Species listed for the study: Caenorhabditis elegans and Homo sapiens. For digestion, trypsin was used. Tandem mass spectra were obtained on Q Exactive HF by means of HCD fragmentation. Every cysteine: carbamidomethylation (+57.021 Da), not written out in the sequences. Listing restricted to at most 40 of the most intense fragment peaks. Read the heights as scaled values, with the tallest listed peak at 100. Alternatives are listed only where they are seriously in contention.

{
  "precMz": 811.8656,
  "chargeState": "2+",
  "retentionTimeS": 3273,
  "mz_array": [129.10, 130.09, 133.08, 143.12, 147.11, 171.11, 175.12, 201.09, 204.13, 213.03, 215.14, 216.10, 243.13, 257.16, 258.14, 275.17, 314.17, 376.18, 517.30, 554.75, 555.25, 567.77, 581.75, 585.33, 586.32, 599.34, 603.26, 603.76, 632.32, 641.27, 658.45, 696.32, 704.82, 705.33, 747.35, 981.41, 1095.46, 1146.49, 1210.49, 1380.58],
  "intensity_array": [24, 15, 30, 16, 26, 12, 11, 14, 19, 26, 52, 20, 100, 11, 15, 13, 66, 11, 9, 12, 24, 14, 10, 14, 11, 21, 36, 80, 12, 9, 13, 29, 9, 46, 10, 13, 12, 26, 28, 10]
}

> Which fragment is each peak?
ion	m/z
y1-H2O	129.10
y1-NH3	130.09
AV-CO internal	143.12
y1	147.11
AV internal	171.11
EA internal	201.09
a2	215.14
b2	243.13
y2-H2O	257.16
y2-NH3	258.14
y2	275.17
b3	314.17
y4	517.30
y5	632.32
y6	747.35
y8	981.41
y9	1095.46
y10-CH4SO	1146.49
y10	1210.49
y12	1380.58

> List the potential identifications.
IEAVDNSM[Oxidation]DDELQK
Certainty: confident

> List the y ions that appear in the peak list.
y1, y2, y4, y5, y6, y8, y9, y10 and y12.

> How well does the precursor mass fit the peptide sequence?
A theoretical m/z of 811.8643 puts the error at +1.5 ppm.